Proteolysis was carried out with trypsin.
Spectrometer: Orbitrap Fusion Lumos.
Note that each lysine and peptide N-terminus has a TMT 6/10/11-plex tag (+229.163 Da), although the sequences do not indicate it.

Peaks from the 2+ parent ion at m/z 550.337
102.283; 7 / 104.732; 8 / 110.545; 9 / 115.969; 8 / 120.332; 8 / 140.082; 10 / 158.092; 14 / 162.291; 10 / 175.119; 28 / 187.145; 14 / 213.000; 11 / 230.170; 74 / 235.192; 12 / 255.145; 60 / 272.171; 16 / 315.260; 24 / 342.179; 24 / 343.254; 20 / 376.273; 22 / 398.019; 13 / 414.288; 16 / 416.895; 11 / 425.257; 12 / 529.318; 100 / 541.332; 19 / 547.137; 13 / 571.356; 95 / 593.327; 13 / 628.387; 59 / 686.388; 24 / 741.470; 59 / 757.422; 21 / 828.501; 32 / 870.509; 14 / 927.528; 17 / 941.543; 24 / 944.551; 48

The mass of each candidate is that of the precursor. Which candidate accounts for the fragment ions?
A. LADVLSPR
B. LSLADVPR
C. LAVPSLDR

Option: A; peptide: LADVLSPR.

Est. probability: 0.99
Annotation: y1+ at 175.119; y2+ at 272.171; y5+ at 571.356; y6+ at 686.388; y7+ at 757.422; b1+ at 343.254; b2+ at 414.288; b3+ at 529.318; b4+ at 628.387; b5+ at 741.470; b6+ at 828.501; y1-NH3+ at 158.092; y2-NH3+ at 255.145; y3-NH3+ at 342.179; a1+ at 315.260; precursor-H2O++ at 541.332; tag ion at 230.170